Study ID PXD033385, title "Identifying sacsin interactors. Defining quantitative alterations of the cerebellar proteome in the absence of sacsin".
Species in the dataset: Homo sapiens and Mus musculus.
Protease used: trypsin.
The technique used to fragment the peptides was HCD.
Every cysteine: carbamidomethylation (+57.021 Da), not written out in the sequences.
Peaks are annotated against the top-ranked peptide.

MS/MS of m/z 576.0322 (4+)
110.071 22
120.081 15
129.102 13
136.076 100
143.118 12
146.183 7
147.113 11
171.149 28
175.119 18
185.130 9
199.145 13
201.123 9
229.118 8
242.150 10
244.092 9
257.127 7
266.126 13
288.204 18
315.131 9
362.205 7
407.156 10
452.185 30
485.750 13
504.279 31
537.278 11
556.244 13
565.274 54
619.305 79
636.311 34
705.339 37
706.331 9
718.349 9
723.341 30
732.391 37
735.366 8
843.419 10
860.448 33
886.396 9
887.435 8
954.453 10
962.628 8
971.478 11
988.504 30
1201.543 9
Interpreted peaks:
175.119: y1 +R
288.204: y2 +L
504.279: y4 +SE
619.305: y5 +D
732.391: y6 +L
860.448: y7 +Q
988.504: y8 +Q
266.126: b2 +HQ
452.185: b4 +AD
565.274: b5 +I
636.311: b6 +A
723.341: b7 +S
843.419: y7-NH3
971.478: y8-NH3
485.750: y8-H2O²⁺
705.339: b7-H2O
556.244: b10-H2O²⁺
537.278: a5
185.130: int IA
201.123: int DI-CO
229.118: int DI
242.150: int IQ
244.092: int QD
257.127: int QQ
315.131: int QAD
407.156: int YQD
110.071: immonium H
136.076: immonium Y
Candidate peptides:
1) HQADIASYQDAIQQLDSELR [99%]
PTMs: none | Error: -1.6 ppm | Matched intensity: 80% | Bonds covered: 12 of 19 | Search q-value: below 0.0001 | Species: Mus musculus